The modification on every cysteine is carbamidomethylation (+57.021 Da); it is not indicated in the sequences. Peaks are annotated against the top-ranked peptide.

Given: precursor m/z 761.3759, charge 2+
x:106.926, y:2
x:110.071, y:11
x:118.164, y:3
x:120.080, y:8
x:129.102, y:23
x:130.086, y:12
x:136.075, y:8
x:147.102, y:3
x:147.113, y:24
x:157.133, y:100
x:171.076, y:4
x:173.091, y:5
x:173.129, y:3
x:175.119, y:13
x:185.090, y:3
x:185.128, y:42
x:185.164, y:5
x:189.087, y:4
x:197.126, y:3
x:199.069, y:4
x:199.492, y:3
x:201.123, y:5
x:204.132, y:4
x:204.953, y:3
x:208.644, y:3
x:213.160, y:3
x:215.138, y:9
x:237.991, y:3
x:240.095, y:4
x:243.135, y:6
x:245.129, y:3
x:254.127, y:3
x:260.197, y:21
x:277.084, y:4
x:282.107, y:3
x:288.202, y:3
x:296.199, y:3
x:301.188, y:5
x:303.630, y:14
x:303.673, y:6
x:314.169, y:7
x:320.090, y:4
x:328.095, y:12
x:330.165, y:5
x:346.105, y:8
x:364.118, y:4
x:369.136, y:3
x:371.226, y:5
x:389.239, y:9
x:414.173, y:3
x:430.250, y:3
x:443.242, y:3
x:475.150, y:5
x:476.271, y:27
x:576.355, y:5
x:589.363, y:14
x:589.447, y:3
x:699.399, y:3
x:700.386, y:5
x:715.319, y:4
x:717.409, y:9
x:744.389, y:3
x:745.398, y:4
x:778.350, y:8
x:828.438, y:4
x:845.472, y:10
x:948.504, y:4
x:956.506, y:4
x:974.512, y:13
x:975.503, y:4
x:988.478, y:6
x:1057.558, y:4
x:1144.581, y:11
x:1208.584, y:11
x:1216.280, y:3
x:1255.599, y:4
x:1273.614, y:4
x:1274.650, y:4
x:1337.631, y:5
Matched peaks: y_1-H2O at 129.102 | y_1-NH3 at 130.086 | y_1 at 147.113 | a_2 at 157.133 | int LS-CO at 173.129 | b_2 at 185.128 | int LS at 201.123 | int IE-CO at 215.138 | int IE at 243.135 | y_2 at 260.197 | int M(ox)E at 277.084 | b_3 at 314.169 | int IES at 330.165 | int ESM(ox)-H2O at 346.105 | int ESM(ox) at 364.118 | y_3-H2O at 371.226 | y_3 at 389.239 | y_4 at 476.271 | y_5 at 589.363 | y_6-H2O at 699.399 | y_6-NH3 at 700.386 | y_6 at 717.409 | y_7-NH3 at 828.438 | y_7 at 845.472 | y_8-H2O at 956.506 | y_8 at 974.512 | y_9-CH4SO at 1057.558 | y_10-CH4SO at 1144.581 | y_10 at 1208.584 | y_11 at 1337.631
Leading candidate: AIESM(ox)EQQLSELK
Estimated confidence: almost certain
Modified residues: oxidation on M5 | Calculated mass: 1520.7392 Da | Precursor error: -1.3 ppm | Cleavages seen: 10 of 12 | Protein match: Nucleoprotein TPR (TPR, P12270) | Organism: Homo sapiens

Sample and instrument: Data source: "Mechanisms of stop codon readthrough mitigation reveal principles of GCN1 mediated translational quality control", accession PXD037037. The study's record names Caenorhabditis elegans and Homo sapiens. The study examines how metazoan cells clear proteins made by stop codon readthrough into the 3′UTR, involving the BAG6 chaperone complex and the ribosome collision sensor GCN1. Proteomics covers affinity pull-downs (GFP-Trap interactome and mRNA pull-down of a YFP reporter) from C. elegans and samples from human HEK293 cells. Digestion enzyme: trypsin. Fragmentation was carried out by HCD, with Q Exactive HF as the instrument.